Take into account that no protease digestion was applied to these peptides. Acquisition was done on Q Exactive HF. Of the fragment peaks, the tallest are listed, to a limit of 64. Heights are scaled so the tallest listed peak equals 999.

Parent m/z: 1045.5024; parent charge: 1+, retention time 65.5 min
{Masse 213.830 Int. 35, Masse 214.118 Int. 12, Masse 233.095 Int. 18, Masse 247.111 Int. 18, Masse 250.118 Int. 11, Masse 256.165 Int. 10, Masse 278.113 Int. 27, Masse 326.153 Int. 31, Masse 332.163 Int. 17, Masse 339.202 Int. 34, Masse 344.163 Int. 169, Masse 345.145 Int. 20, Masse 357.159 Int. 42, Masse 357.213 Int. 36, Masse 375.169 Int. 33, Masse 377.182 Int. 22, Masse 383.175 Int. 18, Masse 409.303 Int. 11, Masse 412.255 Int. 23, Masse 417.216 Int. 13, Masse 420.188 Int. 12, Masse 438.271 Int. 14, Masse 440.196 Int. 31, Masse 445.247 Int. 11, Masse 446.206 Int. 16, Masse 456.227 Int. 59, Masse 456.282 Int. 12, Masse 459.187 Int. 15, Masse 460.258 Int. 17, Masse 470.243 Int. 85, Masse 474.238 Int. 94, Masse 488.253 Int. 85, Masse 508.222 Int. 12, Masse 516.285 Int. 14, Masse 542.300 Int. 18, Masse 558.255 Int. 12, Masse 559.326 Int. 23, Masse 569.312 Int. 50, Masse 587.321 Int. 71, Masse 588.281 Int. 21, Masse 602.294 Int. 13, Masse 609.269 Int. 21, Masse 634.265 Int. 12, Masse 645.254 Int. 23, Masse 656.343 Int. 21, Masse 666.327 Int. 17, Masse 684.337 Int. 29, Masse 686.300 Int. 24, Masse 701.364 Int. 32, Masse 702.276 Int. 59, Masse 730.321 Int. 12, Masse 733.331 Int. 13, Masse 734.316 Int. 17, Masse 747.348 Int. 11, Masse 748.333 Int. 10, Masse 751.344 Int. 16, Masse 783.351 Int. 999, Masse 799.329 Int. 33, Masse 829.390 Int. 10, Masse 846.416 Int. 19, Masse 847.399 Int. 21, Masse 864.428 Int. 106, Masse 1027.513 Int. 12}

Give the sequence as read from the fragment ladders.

The 1+ precursor ion, m/z 1045.5024, has neutral mass 1044.495 Da.

y series, read from the C-terminus, starting from water plus a proton (19.018):
y2 345.145: +326.127 = possibly Y + Y
y3 459.187: +114.042 = N
y4 558.255: +99.068 = V
MH+ minus the last y ion: 487.25 = residues not identified by this step

In the b series, reading runs from the N-terminus and begins at a proton (1.007):
b? 256.165: +255.158 = a gap that may be R + V (this step gives no order)
b? 357.213: +101.048 = T
b? 488.253: +131.040 = M
b? 587.321: +99.068 = V
b? 701.364: +114.043 = N
b? 864.428: +163.064 = Y
Remainder from the last b ion to MH+ minus water: 163.06 = Y

Combined: (255.158 Da)TMVNYY. These steps give only the mass of each gap.

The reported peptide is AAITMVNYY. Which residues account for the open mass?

The gap of 255.158 is AAI, calculated 255.158.
Calculated mass 1044.495 Da; observed 1044.495 Da.

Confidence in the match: almost certain, 99%
Ions assigned: {"y2+": 345.145, "y3+": 459.187, "y4+": 558.255, "b3+": 256.165, "b4+": 357.213, "b5+": 488.253, "b6+": 587.321, "b7+": 701.364, "b8+": 864.428, "b4-H2O+": 339.202, "b5-H2O+": 470.243, "b6-H2O+": 569.312, "b7-NH3+": 684.337, "b8-H2O+": 846.416, "b8-NH3+": 847.399, "a5+": 460.258, "a6+": 559.326, "internal TMV": 332.163, "internal VNY": 377.182, "internal AITM": 417.216, "internal ITMV": 445.247, "internal TMVN": 446.206, "internal MVNY": 508.222}